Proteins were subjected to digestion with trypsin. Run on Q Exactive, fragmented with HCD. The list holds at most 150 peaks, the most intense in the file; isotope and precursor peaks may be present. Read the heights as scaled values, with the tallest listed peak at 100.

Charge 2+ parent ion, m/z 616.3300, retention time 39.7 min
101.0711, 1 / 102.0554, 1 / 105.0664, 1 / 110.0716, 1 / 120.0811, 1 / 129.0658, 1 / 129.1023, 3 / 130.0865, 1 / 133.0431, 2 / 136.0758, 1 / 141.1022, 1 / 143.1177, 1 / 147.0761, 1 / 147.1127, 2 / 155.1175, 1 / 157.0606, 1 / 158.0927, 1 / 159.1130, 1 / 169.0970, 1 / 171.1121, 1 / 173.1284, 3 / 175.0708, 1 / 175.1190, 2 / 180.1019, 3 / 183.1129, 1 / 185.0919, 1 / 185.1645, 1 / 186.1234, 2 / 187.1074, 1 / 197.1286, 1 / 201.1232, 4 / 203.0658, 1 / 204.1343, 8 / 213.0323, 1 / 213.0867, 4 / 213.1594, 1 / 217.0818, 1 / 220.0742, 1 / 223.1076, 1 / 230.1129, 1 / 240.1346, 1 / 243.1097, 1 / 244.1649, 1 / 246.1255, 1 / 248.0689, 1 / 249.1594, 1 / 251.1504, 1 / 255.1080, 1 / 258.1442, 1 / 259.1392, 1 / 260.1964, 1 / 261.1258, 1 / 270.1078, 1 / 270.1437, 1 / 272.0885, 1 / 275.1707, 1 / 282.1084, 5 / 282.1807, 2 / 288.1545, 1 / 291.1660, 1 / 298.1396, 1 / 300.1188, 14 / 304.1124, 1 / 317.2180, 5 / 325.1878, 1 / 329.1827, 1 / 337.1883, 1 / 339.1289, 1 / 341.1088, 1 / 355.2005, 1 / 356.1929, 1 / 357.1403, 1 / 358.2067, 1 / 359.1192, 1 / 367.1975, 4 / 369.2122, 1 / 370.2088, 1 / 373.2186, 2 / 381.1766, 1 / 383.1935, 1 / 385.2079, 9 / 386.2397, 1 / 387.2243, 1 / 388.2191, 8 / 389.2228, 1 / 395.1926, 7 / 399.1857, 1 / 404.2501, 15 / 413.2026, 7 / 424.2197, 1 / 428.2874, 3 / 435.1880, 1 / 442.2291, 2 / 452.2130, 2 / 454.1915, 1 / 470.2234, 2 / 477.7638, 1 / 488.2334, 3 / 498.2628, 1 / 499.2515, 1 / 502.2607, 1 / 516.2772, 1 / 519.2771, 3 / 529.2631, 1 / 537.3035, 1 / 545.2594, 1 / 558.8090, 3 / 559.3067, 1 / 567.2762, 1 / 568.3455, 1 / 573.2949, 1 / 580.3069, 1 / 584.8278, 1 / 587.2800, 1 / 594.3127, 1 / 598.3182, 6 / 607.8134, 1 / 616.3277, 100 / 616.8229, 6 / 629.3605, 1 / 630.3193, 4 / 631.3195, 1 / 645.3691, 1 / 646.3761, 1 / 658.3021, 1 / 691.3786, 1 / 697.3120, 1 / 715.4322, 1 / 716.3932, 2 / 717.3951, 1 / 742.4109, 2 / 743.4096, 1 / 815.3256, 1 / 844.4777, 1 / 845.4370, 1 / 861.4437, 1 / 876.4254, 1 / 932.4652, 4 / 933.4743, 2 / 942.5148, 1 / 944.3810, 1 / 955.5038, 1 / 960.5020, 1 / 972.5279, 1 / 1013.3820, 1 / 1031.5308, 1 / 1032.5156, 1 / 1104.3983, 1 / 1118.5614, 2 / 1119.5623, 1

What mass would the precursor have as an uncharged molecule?
Result 1230.645 Da; calc: (m/z − 1.00728) × 2.

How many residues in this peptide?
It contains 12 residues.

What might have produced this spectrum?
ISVSESLQPSGK - almost certain

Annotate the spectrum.
147.1127 y(1) +K, 204.1343 y(2) +G, 291.1660 y(3) +S, 388.2191 y(4) +P, 516.2772 y(5) +Q, 629.3605 y(6) +L, 845.4370 y(8) +ES, 932.4652 y(9) +S, 1031.5308 y(10) +V, 1118.5614 y(11) +S, 201.1232 b(2) +IS, 387.2243 b(4) +VS, 129.1023 y(1)-H2O, 130.0865 y(1)-NH3, 186.1234 y(2)-H2O, 187.1074 y(2)-NH3, 370.2088 y(4)-H2O, 499.2515 y(5)-NH3, 183.1129 b(2)-H2O, 282.1807 b(3)-H2O, 369.2122 b(4)-H2O, 173.1284 a(2), 607.8134 prec-NH3^2+, 616.3277 prec^2+, 304.1124 int. SES, 329.1827 int. SLQ, 101.0711 immonium Q, 102.0554 immonium E, 389.2228 y(4) M+1, 933.4743 y(9) M+1, 1119.5623 y(11) M+1

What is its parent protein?
Histone-lysine N-methyltransferase, H3 lysine-36 specific (Nsd1, O88491), residues 2405 to 2416.

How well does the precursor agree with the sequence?
We calculate m/z 616.3301, so the error is -0.1 ppm.

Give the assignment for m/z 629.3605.
That's y(6) at m/z 629.3605, in other words the last 6 residues (LQPSGK), charge 1+.

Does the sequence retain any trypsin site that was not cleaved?
None were missed.